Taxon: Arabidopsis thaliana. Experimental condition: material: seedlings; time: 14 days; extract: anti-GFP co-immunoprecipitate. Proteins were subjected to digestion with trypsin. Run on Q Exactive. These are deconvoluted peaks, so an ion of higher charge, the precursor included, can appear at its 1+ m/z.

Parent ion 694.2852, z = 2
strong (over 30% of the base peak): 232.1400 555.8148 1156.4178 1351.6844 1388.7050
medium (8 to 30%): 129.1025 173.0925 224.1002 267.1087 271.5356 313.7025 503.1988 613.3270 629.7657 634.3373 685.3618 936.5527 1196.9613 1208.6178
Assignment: MDNM[+15.9949]DGAELYGR - possible, 45% / M[+15.9949]DNMDGAELYGR - unlikely, 15% / something unlisted - possible, 40%
Matched peaks (first sequence): y2 232.1400; b10 1156.4178